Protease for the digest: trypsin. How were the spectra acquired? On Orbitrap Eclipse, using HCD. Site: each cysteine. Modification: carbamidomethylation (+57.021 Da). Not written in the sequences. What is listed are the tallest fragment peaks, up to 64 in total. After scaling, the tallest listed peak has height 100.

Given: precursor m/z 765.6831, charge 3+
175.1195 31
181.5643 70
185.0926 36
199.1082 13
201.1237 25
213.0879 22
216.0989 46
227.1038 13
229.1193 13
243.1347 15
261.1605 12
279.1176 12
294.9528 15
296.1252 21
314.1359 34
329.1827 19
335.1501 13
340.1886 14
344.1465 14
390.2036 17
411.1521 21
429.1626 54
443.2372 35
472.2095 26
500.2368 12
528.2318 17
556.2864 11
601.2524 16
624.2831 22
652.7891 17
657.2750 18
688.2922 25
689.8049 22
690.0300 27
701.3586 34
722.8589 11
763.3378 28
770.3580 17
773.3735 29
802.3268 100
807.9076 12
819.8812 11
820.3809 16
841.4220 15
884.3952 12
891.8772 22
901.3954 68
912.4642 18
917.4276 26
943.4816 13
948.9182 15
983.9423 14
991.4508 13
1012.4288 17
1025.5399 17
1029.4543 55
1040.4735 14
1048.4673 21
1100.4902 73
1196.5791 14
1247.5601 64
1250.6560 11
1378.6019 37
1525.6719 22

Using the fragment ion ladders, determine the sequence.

Neutral precursor mass: 2294.027 Da, from m/z 765.6831 at charge 3+.

The y-ion series, read from the C-terminus, with a start of 19.018 (water plus a proton):
y1 175.1195: +156.1017 = R
y2 335.1501: +160.0306 = C(+57.02)
y3 472.2095: +137.0594 = H
y4 601.2524: +129.0429 = E
y6 802.3268: +201.0744 = a gap that may be N + S (this step gives no order)
y7 901.3954: +99.0686 = V
y8 1029.4543: +128.0589 = Q
y9 1100.4902: +71.0359 = A
y10 1247.5601: +147.0699 = F
y11 1378.6019: +131.0418 = M
y12 1525.6719: +147.0700 = F
Spacing between the final y ion and MH+: 769.36 = a gap that this step does not resolve

For the b series, read from the N-terminus and start from a proton (1.007):
b2 213.0879: +212.0806 = a gap that may be D + P (this step gives no order)
b3 314.1359: +101.0480 = T
b4 429.1626: +115.0267 = D
b5 528.2318: +99.0692 = V
b6 657.2750: +129.0432 = E
b7 770.3580: +113.0830 = L/I
b8 917.4276: +147.0696 = F
b9 1048.4673: +131.0397 = M

Reading, N- to C-terminus: [212.0806]TDVELFMFAQV[201.0744]EHCR (unresolved stretches are given as masses). Any L could be I.

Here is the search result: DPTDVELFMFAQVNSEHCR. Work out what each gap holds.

212.0806 Da is DP, whose residues add up to 212.080.
201.0744 Da is NS, whose residues add up to 201.075.
Whole peptide: calculated 2294.010 Da, measured 2294.027.

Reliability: very high
Annotation: y1 (175.1195) | a2 (185.0926) | int PT (199.1082) | int VE-CO (201.1237) | b2 (213.0879) | int VE (229.1193) | int EL (243.1347) | int LF (261.1605) | int FM (279.1176) | b3-H2O (296.1252) | b3 (314.1359) | y2 (335.1501) | int DVE (344.1465) | int ELF (390.2036) | b4-H2O (411.1521) | b4 (429.1626) | y3 (472.2095) | a5 (500.2368) | b5 (528.2318) | y4 (601.2524) | y10²⁺ (624.2831) | b6 (657.2750) | y11²⁺ (689.8049) | y12²⁺ (763.3378) | b7 (770.3580) | y6 (802.3268) | y13²⁺ (819.8812) | y13²⁺ M+1 (820.3809) | y14²⁺ (884.3952) | y7 (901.3954) | b8 (917.4276) | y16²⁺ (991.4508) | y8-NH3 (1012.4288) | y8 (1029.4543) | b9 (1048.4673) | y9 (1100.4902) | y10 (1247.5601) | y11 (1378.6019) | y12 (1525.6719)